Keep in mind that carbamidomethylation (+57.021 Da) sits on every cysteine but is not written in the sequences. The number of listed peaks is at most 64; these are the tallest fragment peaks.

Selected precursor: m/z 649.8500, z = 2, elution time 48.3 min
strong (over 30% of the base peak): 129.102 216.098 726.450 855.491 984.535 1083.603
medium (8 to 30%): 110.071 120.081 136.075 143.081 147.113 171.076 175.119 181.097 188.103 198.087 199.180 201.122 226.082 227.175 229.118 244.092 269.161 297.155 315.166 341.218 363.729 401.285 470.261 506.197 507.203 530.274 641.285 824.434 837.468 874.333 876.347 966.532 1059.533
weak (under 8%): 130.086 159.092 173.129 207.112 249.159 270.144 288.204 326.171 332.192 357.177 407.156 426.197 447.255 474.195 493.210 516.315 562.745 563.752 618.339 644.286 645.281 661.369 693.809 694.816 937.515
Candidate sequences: {"NTVEEPLDLIR": "99%"}
Molecular formula: C56H95N15O20
Calculated mass: 1297.6878 Da
Precursor mass error: -1.8 ppm
Intensity explained: 58%
Protein's organism: Homo sapiens
Fragment matches: 173.129 int. TV-CO, 175.119 y1+, 188.103 a2+, 198.087 b2-H2O+, 199.180 int. LI-CO, 201.122 int. TV, 216.098 b2+, 227.175 int. LI, 229.118 int. VE, 288.204 y2+, 297.155 b3-H2O+, 315.166 b3+, 326.171 int. PLD, 363.729 y6++, 401.285 y3+, 426.197 b4-H2O+, 516.315 y4+, 726.450 y6+, 855.491 y7+, 966.532 y8-H2O+, 984.535 y8+, 1083.603 y9+

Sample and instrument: The sample is from Homo sapiens. Fragmentation used: HCD.